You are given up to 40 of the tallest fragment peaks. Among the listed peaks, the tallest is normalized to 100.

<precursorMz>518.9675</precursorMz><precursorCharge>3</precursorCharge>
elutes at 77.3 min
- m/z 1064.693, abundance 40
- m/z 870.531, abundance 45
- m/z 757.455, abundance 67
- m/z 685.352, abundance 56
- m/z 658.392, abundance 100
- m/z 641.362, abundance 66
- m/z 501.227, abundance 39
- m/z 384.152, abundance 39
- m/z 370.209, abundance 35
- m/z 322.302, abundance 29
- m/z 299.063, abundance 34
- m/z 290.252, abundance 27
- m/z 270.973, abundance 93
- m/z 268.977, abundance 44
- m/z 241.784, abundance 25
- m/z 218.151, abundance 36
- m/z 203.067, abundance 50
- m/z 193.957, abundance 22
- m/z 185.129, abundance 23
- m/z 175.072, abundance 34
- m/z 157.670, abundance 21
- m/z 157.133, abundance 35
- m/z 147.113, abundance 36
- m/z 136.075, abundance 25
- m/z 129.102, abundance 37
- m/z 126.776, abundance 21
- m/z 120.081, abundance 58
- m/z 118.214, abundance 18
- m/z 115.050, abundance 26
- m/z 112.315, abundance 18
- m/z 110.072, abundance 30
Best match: SDGAAVLALVQQLAAK (highly likely)
Modifications: none | Monoisotopic mass: 1553.8777 Da | Mass error: +1.9 ppm | Cleavages seen: 7 of 15 | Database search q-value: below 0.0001 | Precursor neutral mass: 1553.881 Da
Fragment assignments: 658.392: y6, 757.455: y7, 641.362: y6-NH3, 685.352: b8, 203.067: b2, 870.531: y8, 384.152: b5-H2O, 501.227: b6, 129.102: y1-H2O, 218.151: y2, 147.113: y1, 370.209: int. QQL, 157.133: int. LA-CO, 175.072: a2, 185.129: int. LA

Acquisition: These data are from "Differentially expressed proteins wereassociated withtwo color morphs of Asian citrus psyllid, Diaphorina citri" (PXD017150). organism=Diaphorina citri. Proteins were cut into peptides with trypsin. Which instrument? Q Exactive.